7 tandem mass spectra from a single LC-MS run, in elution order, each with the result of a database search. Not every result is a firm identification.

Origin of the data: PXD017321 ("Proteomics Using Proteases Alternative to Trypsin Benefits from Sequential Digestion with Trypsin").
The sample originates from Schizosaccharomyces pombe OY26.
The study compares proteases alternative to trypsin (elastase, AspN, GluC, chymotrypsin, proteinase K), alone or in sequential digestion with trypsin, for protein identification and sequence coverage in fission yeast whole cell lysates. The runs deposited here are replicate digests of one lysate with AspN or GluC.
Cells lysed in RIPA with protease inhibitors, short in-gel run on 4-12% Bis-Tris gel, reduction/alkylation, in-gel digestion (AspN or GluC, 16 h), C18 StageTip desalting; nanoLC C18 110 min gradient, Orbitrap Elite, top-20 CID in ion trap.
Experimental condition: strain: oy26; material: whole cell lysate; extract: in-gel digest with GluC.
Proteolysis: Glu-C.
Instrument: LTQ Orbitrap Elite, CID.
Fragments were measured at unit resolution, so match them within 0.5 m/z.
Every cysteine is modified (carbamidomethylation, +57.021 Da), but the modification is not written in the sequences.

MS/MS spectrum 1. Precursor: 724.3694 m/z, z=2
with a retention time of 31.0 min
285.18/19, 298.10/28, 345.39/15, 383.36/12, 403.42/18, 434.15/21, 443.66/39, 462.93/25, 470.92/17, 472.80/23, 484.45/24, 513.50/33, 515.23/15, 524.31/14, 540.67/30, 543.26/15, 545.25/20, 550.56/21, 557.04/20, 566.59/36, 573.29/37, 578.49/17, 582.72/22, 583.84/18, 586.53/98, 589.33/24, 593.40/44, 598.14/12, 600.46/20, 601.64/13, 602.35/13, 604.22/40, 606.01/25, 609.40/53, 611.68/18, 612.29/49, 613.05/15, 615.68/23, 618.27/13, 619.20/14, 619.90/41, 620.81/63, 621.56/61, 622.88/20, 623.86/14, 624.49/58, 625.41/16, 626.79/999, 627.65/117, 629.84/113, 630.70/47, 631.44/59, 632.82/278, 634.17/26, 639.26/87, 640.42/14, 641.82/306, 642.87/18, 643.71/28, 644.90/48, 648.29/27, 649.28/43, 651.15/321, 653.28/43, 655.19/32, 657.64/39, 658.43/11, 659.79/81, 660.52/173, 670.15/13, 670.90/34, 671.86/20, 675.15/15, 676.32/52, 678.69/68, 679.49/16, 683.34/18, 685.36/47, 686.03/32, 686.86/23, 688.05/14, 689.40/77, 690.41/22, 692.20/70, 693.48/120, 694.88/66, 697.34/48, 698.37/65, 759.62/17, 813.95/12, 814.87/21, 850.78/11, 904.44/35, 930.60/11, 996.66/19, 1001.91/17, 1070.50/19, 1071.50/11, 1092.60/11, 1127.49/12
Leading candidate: unknown
Precursor neutral mass: 1446.724 Da

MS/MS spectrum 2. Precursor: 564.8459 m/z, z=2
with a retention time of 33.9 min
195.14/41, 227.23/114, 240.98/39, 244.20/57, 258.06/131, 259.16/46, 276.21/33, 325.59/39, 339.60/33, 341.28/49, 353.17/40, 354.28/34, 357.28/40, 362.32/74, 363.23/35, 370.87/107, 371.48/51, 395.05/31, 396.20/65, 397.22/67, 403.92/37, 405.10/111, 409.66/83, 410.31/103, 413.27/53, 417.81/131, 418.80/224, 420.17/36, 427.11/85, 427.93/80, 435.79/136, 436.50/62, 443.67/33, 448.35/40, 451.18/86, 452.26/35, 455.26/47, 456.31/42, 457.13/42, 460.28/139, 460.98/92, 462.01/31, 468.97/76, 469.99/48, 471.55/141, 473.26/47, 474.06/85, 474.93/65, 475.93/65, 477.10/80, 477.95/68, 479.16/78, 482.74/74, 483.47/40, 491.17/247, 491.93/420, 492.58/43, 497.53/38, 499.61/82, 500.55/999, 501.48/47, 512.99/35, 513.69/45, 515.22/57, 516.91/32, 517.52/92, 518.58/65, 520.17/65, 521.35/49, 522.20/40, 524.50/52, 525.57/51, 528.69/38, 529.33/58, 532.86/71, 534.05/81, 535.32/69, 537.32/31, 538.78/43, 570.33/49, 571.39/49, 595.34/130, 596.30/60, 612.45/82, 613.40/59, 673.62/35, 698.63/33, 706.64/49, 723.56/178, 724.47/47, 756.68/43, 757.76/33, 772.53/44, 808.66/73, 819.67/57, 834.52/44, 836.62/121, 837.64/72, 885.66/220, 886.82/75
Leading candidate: SRLVRKIQE
Conf.: secure
Calculated mass: 1127.6775 Da; Share of listed intensity explained: 18%; Cleavages seen: 5 of 8; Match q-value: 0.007; Precursor neutral mass: 1127.677 Da
Fragment annotation: 885.66 [y7], 723.56 [b6-17], 595.34 [b5-17], 836.62 [b7-17], 227.23 [b2-17], 370.87 [b6^2], 517.52 [y4], 612.45 [b5], 886.82 [y7 13C], 837.64 [b7-17 13C], 596.30 [b5-17 13C], 244.20 [b2], 724.47 [b6-17 13C], 772.53 [y6], 357.28 [b3], 276.21 [y2]

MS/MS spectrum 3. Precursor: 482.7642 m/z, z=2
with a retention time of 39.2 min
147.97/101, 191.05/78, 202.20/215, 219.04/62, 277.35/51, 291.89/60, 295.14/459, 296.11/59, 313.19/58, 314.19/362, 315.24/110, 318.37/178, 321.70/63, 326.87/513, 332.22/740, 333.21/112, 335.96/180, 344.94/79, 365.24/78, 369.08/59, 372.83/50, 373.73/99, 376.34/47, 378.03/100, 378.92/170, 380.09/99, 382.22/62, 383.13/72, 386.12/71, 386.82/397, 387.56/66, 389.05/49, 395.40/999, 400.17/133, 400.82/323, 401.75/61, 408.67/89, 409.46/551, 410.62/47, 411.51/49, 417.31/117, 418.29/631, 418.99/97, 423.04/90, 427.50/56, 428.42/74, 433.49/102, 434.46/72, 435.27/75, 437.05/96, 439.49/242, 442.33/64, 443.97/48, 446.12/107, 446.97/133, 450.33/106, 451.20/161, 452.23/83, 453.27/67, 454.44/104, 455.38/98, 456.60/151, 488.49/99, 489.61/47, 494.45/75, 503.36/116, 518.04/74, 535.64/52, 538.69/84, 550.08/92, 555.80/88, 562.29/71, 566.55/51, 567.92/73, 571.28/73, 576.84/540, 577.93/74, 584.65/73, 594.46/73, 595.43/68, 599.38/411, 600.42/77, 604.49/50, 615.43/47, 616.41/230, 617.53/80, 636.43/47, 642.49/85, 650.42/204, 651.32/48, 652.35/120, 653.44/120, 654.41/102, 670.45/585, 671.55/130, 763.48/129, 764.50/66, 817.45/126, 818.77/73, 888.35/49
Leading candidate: SNLRKAFE
Conf.: probable
Calculated mass: 963.5138 Da; Share of listed intensity explained: 26%; Cleavages seen: 6 of 7; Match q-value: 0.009; Precursor neutral mass: 963.514 Da
Fragment annotation: 670.45 [b6], 409.46 [b7^2], 295.14 [y2], 599.38 [b5], 439.49 [y7^2], 202.20 [b2], 650.42 [y5], 671.55 [b6 13C], 763.48 [y6], 817.45 [b7], 653.44 [b6-17], 652.35 [b6-18], 315.24 [b3], 147.97 [y1], 642.49 [a6], 600.42 [b5 13C], 764.50 [y6 13C], 651.32 [y5 13C]

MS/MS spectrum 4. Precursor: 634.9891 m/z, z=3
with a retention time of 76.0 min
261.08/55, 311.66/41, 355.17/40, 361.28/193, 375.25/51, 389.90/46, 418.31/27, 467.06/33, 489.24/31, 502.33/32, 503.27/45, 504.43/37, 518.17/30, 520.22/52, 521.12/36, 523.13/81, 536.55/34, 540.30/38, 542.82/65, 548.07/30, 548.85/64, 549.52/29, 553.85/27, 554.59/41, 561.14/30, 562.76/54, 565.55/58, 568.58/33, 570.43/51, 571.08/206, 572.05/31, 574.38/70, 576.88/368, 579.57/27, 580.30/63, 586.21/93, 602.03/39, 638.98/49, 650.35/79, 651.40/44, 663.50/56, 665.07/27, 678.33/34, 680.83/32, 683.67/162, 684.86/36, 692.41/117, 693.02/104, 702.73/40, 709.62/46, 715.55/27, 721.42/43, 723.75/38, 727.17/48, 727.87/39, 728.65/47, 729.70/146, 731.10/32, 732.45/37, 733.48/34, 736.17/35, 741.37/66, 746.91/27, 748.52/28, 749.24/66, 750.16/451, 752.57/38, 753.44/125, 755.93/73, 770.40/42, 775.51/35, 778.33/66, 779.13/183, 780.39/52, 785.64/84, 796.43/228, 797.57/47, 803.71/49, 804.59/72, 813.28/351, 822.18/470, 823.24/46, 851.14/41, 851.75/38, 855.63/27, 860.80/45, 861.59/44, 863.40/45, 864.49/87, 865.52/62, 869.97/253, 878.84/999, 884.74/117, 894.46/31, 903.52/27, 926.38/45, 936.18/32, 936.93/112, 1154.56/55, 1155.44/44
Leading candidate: no peptide assigned
Precursor neutral mass: 1901.945 Da

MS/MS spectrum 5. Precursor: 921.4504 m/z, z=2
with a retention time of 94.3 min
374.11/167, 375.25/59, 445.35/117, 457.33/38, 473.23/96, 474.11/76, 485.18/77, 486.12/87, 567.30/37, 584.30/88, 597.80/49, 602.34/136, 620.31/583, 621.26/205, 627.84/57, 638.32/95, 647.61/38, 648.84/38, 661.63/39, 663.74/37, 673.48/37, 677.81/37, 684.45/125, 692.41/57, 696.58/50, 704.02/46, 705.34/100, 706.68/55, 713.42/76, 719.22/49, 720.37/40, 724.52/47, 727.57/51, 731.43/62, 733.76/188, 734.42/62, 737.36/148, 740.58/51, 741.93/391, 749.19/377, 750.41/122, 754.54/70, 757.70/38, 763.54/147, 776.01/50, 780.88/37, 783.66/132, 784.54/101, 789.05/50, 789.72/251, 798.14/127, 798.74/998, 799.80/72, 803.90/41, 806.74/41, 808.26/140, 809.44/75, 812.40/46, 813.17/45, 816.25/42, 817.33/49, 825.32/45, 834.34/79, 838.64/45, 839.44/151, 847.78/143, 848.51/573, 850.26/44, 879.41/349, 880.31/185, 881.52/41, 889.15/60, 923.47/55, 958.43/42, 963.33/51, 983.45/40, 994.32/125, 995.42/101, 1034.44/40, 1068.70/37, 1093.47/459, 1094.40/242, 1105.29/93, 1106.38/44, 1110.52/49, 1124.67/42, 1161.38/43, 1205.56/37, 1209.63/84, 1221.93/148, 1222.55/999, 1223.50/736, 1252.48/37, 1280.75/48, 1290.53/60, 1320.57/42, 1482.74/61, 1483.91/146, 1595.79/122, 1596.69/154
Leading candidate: not identified
Precursor neutral mass: 1840.886 Da

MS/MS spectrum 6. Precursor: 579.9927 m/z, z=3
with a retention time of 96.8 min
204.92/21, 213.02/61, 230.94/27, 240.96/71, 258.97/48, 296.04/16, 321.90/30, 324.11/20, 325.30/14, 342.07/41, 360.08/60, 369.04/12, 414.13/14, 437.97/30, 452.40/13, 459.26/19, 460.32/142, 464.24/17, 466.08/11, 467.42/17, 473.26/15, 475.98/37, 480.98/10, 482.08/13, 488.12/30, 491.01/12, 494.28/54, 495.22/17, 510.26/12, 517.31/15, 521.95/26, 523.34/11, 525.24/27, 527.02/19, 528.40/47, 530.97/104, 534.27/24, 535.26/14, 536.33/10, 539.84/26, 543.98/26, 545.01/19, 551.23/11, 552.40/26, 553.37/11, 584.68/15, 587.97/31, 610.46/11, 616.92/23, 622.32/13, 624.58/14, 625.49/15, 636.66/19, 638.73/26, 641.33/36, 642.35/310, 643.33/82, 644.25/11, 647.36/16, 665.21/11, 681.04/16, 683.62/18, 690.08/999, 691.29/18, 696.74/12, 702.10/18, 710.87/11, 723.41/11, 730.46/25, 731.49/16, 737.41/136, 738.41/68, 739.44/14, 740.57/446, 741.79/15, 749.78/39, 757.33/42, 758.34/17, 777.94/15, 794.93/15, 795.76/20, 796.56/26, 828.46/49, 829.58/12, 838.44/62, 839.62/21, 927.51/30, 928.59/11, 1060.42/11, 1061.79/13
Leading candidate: unidentified
Precursor neutral mass: 1736.956 Da

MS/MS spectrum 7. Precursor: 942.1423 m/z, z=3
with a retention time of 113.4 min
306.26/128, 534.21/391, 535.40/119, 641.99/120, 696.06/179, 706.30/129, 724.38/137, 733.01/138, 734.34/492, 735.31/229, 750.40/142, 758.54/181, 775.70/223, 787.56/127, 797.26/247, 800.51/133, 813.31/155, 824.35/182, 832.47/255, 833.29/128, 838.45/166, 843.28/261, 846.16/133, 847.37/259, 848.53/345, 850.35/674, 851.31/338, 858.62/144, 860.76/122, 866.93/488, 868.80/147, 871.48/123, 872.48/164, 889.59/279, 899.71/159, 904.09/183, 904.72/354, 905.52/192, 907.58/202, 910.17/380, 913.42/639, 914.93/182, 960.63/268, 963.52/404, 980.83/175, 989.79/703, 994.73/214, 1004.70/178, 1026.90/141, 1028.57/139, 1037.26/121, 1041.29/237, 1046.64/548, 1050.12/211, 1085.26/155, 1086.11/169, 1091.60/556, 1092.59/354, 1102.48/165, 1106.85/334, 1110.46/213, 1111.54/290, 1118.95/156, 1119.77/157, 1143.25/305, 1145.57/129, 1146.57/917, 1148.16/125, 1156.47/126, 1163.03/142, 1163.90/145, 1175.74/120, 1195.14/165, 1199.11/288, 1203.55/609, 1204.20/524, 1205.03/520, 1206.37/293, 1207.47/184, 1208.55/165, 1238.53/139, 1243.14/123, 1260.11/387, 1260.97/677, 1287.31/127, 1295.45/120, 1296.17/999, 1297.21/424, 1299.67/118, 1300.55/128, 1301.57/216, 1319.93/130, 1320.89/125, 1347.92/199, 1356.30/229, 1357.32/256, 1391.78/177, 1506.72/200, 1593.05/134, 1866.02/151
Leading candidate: unassigned
Precursor neutral mass: 2823.405 Da